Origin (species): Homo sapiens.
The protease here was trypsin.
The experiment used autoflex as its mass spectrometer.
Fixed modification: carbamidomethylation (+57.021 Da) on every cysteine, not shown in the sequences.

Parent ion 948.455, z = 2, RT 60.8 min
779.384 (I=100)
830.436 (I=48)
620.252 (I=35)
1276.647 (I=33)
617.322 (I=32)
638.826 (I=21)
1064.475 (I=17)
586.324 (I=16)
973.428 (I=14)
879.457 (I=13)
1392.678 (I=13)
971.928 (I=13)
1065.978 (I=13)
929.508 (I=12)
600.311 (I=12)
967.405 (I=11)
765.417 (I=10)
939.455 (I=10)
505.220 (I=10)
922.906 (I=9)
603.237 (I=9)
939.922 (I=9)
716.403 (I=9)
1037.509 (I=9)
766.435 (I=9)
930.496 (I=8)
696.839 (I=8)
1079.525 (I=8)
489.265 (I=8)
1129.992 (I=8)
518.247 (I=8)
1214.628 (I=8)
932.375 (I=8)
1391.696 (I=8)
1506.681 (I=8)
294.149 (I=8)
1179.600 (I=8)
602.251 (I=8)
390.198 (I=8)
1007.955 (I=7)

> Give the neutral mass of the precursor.
Applying (m/z − 1.00728) × 2 yields 1894.895 Da.

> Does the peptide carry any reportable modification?
No reportable modification.

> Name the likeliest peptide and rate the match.
ELFDDPSYVNVQNLDK [99%]

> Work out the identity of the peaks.
| m/z | ion |
|---|---|
| 390.198 | b3 |
| 489.265 | y4 |
| 505.220 | b4 |
| 602.251 | b5-H2O |
| 617.322 | y5 |
| 620.252 | b5 |
| 638.826 | y11++ |
| 716.403 | y6 |
| 830.436 | y7 |
| 929.508 | y8 |
| 939.455 | prec-H2O++ |
| 967.405 | b8 |
| 1179.600 | y10 |
| 1276.647 | y11 |
| 1391.696 | y12 |
| 1506.681 | y13 |

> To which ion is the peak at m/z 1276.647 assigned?
Assignment for m/z 1276.647: y11, i.e. the last 11 residues (PSYVNVQNLDK), charge 1+.